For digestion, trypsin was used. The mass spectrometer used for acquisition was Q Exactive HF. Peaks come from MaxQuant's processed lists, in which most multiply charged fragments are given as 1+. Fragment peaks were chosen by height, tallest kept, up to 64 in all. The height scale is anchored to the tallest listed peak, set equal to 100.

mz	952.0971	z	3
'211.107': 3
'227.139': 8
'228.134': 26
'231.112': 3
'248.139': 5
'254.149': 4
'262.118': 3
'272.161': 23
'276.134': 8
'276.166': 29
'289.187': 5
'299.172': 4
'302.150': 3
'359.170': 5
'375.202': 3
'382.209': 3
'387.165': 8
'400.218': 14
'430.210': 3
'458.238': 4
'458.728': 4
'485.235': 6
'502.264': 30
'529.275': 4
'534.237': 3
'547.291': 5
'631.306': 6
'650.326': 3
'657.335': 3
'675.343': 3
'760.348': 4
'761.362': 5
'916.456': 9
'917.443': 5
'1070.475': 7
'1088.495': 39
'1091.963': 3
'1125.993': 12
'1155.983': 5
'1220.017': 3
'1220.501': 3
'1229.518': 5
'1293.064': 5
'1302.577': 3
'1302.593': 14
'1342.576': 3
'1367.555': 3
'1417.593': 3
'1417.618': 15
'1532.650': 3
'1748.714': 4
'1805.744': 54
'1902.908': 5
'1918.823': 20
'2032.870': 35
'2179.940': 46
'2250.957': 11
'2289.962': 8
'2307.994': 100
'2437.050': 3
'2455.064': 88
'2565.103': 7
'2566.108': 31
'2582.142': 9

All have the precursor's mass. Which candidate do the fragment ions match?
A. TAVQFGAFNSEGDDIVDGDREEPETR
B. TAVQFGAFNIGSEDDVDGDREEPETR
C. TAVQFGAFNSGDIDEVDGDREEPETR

B
Count of matched b and y ions: 19 for A, 23 for B and 19 for C.

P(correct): 99%
Peak assignments:
m/z 228.134: internal-VQ
m/z 248.139: internal-QF-CO
m/z 254.149: b3-H2O
m/z 262.118: internal-FN
m/z 272.161: b3
m/z 276.134: internal-QF
m/z 276.166: y2
m/z 299.172: internal-AVQ
m/z 375.202: internal-VQF
m/z 382.209: b4-H2O
m/z 400.218: b4
m/z 458.728: y7^2+
m/z 485.235: y4-NH3
m/z 502.264: y4
m/z 529.275: b5-H2O
m/z 547.291: b5
m/z 631.306: y5
m/z 657.335: b7-H2O
m/z 675.343: b7
m/z 760.348: y6
m/z 916.456: y7
m/z 1088.495: y9
m/z 1125.993: y20^2+
m/z 1302.593: y11
m/z 1417.618: y12
m/z 1532.650: y13
m/z 1748.714: y15
m/z 1805.744: y16
m/z 1918.823: y17
m/z 2032.870: y18
m/z 2179.940: y19
m/z 2250.957: y20
m/z 2307.994: y21
m/z 2437.050: y22-H2O
m/z 2455.064: y22
m/z 2565.103: y23-H2O
m/z 2566.108: y23-NH3